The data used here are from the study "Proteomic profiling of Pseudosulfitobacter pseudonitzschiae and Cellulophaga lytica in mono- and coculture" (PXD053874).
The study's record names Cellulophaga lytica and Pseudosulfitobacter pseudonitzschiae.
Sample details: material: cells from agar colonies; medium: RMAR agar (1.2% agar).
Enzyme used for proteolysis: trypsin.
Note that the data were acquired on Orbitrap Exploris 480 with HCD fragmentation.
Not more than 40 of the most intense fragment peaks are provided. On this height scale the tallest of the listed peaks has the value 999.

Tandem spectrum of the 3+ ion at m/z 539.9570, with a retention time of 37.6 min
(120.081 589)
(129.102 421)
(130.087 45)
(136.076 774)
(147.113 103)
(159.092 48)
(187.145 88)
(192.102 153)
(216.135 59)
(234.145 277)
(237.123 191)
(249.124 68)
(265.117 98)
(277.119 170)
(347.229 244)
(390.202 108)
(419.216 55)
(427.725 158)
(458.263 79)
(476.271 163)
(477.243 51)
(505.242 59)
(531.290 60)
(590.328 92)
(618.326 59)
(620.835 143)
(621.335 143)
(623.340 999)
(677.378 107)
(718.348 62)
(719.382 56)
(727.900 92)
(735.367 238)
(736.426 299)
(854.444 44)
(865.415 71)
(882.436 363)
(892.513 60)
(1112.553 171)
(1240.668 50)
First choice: YTLKDNFIFELSK
Chance of being right: 0.99
Modifications: none | Elemental formula: C77H116N16O22 | Theoretical neutral mass: 1616.8450 Da | Precursor error: +2.6 ppm | Share of listed intensity explained: 88% | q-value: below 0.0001 | Source protein: UDP-N-acetylglucosamine pyrophosphorylase related protein (Celly_0081, F0RFH4) | Position in protein: 137-149 | Species: Cellulophaga lytica | Measured neutral mass: 1616.849 Da | Stretches of unproven order: D5-N6
Peak identities:
y1	147.11
y2	234.15
y3	347.23
y4	476.27
y5	623.34
y6	736.43
y9	1112.55
y10	1240.67
y10 2+	620.84
y11 2+	677.38
y12 2+	727.90
b2	265.12
b6	735.37
b7	882.44
y1-H2O	129.10
y1-NH3	130.09
y2-H2O	216.14
y4-H2O	458.26
y12-NH3 2+	719.38
b6-NH3	718.35
b7-NH3	865.42
a2	237.12
a7	854.44
int. FE-CO	249.12
int. FE	277.12
int. IFE	390.20
int. KDNF	505.24
F immonium	120.08
Y immonium	136.08
y10 2+ M+1	621.34